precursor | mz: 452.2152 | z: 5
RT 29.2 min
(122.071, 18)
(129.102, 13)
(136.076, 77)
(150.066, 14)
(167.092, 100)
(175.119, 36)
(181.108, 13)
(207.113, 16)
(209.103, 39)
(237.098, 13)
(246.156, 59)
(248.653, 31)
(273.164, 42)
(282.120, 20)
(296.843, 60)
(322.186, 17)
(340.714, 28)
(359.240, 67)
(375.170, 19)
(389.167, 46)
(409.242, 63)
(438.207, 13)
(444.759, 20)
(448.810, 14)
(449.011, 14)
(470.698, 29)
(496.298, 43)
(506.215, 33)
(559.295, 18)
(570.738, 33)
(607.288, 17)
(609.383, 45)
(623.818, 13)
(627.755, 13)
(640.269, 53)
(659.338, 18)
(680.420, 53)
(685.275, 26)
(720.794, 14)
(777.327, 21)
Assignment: H[+57.0215]SGVSDHYAENDAHALHLAR
Confidence: 50%
Other possibilities: [+57.0215]-HSGVSDHYAENDAHALHLAR (20%)
The doubt is over which residue is modified.
Fragment matches for the leading candidate:
a1	167.09
Imm-Y	136.08
y3	359.24
y7 2+	409.24
y8 3+	296.84
y2	246.16
y6	680.42
b6	640.27
b7 2+	389.17
y5	609.38
y4	496.30
y7 3+	273.16
AH internal	209.10
y1	175.12
b9 2+	506.22
b10 2+	570.74
y4 2+	248.65
b8 2+	470.70
y6 2+	340.71
b12 2+	685.28
b7	777.33
y8 2+	444.76
b2	282.12
y12 2+	659.34
y10 2+	559.30
y16 3+	607.29
HAL internal	322.19
precursor-NH3 5+	448.81
b13 2+	720.79
precursor-NH3 5+ M+1	449.01
y11 2+	623.82
b11 2+	627.76
b4	438.21
AH-CO internal	181.11

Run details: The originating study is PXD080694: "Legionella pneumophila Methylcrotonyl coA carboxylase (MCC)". Species in the dataset: Legionella pneumophila subsp. pneumophila and Legionella pneumophila subsp. pneumophila str. Philadelphia 1. Experimental condition: strain: Philadelphia 1 (ATCC 33152); extract: StrepXT affinity purification, SDS-PAGE gel band. Digestion: trypsin. MS used: Orbitrap Exploris 240.